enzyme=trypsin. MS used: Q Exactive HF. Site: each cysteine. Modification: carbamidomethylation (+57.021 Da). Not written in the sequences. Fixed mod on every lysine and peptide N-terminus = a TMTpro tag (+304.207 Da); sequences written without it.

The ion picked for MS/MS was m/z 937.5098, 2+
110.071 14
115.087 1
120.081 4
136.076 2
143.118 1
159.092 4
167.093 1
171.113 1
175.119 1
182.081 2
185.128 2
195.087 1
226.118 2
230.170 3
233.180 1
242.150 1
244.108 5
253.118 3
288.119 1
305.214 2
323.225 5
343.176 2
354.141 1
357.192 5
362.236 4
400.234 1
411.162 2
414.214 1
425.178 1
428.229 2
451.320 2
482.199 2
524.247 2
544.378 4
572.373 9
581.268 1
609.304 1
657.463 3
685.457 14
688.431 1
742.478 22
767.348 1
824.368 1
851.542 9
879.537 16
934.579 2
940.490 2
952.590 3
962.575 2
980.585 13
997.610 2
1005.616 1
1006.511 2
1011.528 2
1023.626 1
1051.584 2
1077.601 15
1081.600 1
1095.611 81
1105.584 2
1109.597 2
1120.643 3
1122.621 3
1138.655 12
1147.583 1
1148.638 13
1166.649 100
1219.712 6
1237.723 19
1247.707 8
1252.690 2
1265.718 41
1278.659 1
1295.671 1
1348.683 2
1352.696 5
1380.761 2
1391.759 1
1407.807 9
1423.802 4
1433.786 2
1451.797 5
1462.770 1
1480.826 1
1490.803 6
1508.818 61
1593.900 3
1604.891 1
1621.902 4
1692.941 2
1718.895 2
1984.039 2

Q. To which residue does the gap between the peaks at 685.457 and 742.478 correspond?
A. A residue mass of 57.021, that of glycine (G), matches the observed gap of 57.021.

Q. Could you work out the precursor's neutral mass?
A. First m/z − 1.00728, then × 2: 1873.005 Da.

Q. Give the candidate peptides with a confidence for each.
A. GPLLGHTDAVWGLAY [almost certain, 99%]

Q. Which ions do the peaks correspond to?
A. imm(H) 110.071, imm(Y) 136.076, int(LG-CO) 143.118, imm(W) 159.092, int(GH-CO) 167.093, int(LG) 171.113, y1 182.081, int(LA) 185.128, int(GH) 195.087, int(GLA) 242.150, int(WG) 244.108, y2 253.118, int(TDA) 288.119, tag ion 305.214, int(VWG) 343.176, int(HTD) 354.141, int(AVW) 357.192, b1 362.236, int(GHTD) 411.162, int(AVWG) 414.214, int(HTDA) 425.178, int(WGLA) 428.229, a3 544.378, b3 572.373, y5 609.304, a4 657.463, b4 685.457, b5 742.478, a6 851.542, b6 879.537, a7 952.590, b7-H2O 962.575, b7 980.585, b8-H2O 1077.601, b8 1095.611, a9 1138.655, b9-H2O 1148.638, b9 1166.649, a10 1237.723, b10-H2O 1247.707, b10 1265.718, a11 1423.802, b11-H2O 1433.786, b11 1451.797, a12 1480.826, b12-H2O 1490.803, b12 1508.818, a13 1593.900, b13 1621.902, b14 1692.941

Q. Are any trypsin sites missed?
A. No.